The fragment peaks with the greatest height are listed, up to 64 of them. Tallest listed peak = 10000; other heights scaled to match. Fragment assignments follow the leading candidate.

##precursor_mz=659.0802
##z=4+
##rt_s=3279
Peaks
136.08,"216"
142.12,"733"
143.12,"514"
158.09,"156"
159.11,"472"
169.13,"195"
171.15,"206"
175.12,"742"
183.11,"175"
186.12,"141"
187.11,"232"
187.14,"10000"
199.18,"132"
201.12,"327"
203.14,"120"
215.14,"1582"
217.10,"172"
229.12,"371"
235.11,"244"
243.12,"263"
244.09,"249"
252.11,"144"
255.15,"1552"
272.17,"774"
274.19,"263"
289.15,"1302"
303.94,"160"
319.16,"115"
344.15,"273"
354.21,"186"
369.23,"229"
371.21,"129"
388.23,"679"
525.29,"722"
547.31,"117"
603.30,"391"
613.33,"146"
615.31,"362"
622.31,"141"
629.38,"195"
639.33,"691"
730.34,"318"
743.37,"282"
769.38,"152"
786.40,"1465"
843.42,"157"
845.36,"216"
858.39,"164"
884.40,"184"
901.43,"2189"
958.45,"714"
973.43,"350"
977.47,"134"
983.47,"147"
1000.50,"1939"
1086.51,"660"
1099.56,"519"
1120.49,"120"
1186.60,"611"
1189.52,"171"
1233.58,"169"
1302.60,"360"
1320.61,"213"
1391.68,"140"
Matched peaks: y1 = 175.12, y2 = 274.19, y3 = 388.23, y4 = 525.29, y5 = 639.33, y6 = 786.40, y7 = 901.43, y8 = 1000.50, y9 = 1099.56, y10 = 1186.60, b2 = 215.14, y1-NH3 = 158.09, y3-NH3 = 371.21, y5-NH3 = 622.31, y7-NH3 = 884.40, y8-NH3 = 983.47, a2 = 187.14, int SV-CO = 159.11, int SV = 187.11, int LD-CO = 201.12, int FS-H2O = 217.10, int LD = 229.12, int FS = 235.11, int DQ = 244.09, int NH = 252.11, int LDD = 344.15
Sequence: TILDDLRTEDQFSVVDFNHNVR
Conf.: 0.99
Modified residues: none; Matched intensity: 66%; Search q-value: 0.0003; Protein: Inter-alpha-trypsin inhibitor heavy chain 2 (ITIH2, F7DAF6); Protein's organism: Equus caballus; Neutral mass: 2632.292 Da; Order taken from the database: T1-I2, L3-F12

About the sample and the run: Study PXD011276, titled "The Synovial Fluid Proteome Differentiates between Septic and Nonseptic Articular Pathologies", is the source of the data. The sample material stems from Equus caballus. Proteins were digested with trypsin. Which instrument? Q Exactive.